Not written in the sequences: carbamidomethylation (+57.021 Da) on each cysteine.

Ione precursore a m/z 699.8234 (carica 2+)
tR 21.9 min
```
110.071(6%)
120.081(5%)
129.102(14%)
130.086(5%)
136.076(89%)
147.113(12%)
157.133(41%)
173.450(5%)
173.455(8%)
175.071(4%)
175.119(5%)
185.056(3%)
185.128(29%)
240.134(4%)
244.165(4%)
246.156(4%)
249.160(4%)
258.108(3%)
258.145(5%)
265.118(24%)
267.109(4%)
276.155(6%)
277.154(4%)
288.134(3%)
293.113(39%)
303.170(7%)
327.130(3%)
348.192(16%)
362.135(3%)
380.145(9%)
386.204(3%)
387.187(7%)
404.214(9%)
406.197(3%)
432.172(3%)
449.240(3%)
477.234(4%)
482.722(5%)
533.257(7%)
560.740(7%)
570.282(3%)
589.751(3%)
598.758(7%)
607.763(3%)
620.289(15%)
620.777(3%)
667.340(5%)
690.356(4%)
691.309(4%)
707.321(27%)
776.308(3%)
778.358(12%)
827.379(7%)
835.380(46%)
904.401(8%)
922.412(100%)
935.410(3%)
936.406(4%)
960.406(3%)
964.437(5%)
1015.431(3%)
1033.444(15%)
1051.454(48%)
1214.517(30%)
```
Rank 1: ALYESGASSEQEK
Reliability: almost certain
Next best: none
PTMs: none; Chemical formula: C58H91N15O25; Matched intensity: 85%; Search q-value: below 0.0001; Species: Sulfurospirillum multivorans; Measured neutral mass: 1397.632 Da
Annotation:
129.102 → y1-H2O+
130.086 → y1-NH3+
136.076 → immonium Y
147.113 → y1+
157.133 → a2+
175.071 → internal SS
185.128 → b2+
249.160 → internal LY-CO
258.108 → internal EQ
258.145 → y2-H2O+
265.118 → internal YE-CO
276.155 → y2+
277.154 → internal LY
293.113 → internal YE
348.192 → b3+
362.135 → internal YES-H2O
380.145 → internal YES
386.204 → y3-H2O+
387.187 → y3-NH3+
404.214 → y3+
406.197 → internal LYE
432.172 → internal SSEQ
449.240 → a4+
477.234 → b4+
533.257 → y4+
598.758 → y11-H2O++
607.763 → y11++
620.289 → y5+
691.309 → prec-NH3++
707.321 → y6+
778.358 → y7+
835.380 → y8+
904.401 → y9-H2O+
922.412 → y9+
1033.444 → y10-H2O+
1051.454 → y10+
1214.517 → y11+

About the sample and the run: Organisms in this study: Sulfurospirillum multivorans and Sulfurospirillum cavolei NBRC 109482. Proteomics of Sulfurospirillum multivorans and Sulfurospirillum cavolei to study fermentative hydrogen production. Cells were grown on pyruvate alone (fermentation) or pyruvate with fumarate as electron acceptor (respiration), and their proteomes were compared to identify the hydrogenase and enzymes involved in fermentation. Recorded for this sample: material: cells; extract: crude extract, short SDS gel cleanup. The protease used was trypsin. The mass spectrometer used was Orbitrap Fusion, with HCD as the fragmentation method.